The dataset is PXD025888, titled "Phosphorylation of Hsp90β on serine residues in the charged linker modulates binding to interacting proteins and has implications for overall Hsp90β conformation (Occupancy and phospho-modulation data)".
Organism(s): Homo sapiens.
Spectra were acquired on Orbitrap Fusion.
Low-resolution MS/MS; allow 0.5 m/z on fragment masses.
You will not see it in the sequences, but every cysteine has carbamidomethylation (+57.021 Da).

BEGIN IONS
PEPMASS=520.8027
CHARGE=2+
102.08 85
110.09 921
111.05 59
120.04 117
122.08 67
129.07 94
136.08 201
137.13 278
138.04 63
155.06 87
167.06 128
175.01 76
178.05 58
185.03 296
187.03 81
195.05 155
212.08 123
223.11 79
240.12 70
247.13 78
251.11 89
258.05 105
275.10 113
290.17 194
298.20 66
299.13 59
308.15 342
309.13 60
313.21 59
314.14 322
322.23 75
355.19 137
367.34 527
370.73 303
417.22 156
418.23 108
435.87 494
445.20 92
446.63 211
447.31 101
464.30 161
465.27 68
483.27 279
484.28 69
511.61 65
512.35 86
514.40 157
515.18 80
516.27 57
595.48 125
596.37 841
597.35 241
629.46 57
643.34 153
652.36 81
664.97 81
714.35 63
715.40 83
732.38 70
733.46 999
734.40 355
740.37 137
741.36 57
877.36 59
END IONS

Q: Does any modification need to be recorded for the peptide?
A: Yes. What should be reported: a heavy SILAC label on R9.

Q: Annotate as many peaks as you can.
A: 110.09 imm. H, 167.06 y1-H2O, 185.03 y1, 223.11 b4++, 290.17 b3-H2O, 298.20 y2, 308.15 b3, 355.19 y3, 367.34 y6++, 417.22 a4, 435.87 y7++, 445.20 b4, 464.30 y8++, 483.27 y4, 484.28 y4 M+1, 596.37 y5, 597.35 y5 M+1, 715.40 a7 or y6-H2O, 733.46 y6, 734.40 y6 M+1

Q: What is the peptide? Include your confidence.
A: LGHHLQGLR[+10.0083], 99%

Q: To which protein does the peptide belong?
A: Vacuolar protein sorting-associated protein 51 homolog (VPS51, Q9UID3), residues 407 to 415.

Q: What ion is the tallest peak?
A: Assignment for m/z 733.46: y6, i.e. the last 6 residues (HLQGLR), charge 1+.